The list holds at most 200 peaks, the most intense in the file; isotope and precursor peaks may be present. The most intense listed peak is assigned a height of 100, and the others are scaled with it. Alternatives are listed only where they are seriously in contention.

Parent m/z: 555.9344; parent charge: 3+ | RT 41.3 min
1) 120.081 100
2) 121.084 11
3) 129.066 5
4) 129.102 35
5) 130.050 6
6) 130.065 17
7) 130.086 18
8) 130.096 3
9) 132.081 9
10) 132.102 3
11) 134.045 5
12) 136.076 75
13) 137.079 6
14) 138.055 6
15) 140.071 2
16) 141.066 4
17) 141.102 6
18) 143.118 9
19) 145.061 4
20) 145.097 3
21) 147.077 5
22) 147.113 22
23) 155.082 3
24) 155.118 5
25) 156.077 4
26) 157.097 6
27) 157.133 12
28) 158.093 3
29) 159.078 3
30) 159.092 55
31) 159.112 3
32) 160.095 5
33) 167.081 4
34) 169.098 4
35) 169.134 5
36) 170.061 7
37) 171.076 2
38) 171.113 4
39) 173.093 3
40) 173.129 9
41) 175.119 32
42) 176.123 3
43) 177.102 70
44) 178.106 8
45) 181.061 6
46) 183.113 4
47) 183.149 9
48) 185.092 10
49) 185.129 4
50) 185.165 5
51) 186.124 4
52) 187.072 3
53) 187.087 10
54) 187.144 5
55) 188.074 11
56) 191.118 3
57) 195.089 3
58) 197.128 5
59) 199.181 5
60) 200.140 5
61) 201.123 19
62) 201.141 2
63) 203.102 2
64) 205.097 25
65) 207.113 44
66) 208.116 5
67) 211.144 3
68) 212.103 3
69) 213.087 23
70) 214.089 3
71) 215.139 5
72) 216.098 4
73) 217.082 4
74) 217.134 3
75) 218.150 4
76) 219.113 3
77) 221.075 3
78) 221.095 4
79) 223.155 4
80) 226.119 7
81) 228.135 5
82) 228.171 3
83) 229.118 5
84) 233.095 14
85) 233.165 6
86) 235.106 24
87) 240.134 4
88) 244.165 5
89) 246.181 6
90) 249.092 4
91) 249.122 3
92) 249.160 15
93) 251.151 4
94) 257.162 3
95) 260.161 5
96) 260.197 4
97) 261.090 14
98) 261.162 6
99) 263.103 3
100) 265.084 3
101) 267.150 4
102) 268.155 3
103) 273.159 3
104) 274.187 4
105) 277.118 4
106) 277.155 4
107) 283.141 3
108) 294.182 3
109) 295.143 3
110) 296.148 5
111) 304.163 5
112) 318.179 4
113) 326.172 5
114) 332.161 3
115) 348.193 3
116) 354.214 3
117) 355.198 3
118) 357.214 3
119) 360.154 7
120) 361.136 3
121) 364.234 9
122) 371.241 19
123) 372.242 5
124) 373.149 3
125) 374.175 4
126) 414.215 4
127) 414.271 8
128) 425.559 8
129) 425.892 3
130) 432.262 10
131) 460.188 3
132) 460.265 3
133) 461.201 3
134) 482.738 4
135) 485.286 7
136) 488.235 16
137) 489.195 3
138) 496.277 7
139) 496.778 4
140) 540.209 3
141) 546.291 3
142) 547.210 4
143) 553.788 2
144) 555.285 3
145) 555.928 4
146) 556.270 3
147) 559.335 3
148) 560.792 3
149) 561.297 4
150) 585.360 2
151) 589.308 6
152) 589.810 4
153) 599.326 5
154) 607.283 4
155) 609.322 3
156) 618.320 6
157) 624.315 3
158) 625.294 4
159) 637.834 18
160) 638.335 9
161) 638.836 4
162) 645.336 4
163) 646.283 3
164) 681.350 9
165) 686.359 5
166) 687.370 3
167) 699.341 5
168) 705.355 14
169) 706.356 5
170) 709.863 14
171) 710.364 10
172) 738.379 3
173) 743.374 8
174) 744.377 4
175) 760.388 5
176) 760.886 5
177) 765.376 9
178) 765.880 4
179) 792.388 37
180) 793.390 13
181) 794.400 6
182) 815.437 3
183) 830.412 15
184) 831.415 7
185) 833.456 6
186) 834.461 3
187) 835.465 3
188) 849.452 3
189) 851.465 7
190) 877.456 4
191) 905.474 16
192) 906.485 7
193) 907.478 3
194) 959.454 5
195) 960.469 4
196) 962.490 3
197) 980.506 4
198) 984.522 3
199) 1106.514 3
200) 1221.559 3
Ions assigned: immonium F at 120.081, immonium F 13C at 121.084, immonium Y at 136.076, immonium Y 13C at 137.079, y1-NH3 at 158.093, y1 at 175.119, y1 13C at 176.123, y3^2 at 186.124, a2 at 207.113, a2 13C at 208.116, b2 at 235.106, y2-NH3 at 257.162, y2 at 274.187, internal-LPD at 326.172, b3 at 348.193, y3-NH3 at 354.214, internal-PDF at 360.154, internal-ESGS at 361.136, y3 at 371.241, y3 13C at 372.242, internal-GSNN at 373.149, y4 at 485.286, internal-PDFE at 489.195, y5 at 599.326, y6 at 686.359, y7 at 743.374, y7 13C at 744.377, y8 at 830.412, y8 13C at 831.415, y9 at 959.454, y10 at 1106.514, y11 at 1221.559
Putative peptide: AYLPDFESGSNNPVR (confident)
Molecular formula: C73H108N20O25 | Calculated monoisotopic mass: 1664.7794 Da | Cleavages seen: 13 of 14 | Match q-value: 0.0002

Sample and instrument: Source organism: Mus musculus. Enzymatic digestion was performed using trypsin. Which instrument and fragmentation? Q Exactive HF and HCD.